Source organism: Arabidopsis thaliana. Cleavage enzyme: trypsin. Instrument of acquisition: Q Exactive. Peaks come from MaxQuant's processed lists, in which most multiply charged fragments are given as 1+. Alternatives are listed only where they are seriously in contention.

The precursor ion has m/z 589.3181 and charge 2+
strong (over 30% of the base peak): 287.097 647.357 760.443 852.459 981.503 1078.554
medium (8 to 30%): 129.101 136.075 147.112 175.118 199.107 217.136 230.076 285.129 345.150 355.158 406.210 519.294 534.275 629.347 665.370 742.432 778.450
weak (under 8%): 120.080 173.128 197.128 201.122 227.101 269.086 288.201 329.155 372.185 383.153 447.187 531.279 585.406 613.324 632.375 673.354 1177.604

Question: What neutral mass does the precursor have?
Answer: 1176.622 Da, obtained as 2 × (m/z − 1.00728).

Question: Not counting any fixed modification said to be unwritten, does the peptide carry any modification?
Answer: No, none to report.

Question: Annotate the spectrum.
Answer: 147.112 is y1+ +K, 406.210 is y3+ +MQ, 519.294 is y4+ +L, 632.375 is y5+ +I, 852.459 is y7+ +GY, 981.503 is y8+ +E, 1078.554 is y9+ +P, 197.128 is b2+ +VP, 129.101 is y1-H2O+, 447.187 is int PEGY, 673.354 is int PEGYIL, 136.075 is Y immonium

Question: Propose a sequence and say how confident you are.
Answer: VPEGYILMQK
Chance of being right: 0.99
Competing matches: n/a

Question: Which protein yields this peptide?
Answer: (thale cress) hypothetical protein (AT9943_LOCUS21765, A0A7G2FJE9), residues 272 to 281 (other genes whose proteins hold it: 5).

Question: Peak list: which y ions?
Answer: y1, y3, y4, y5, y7, y8 and y9.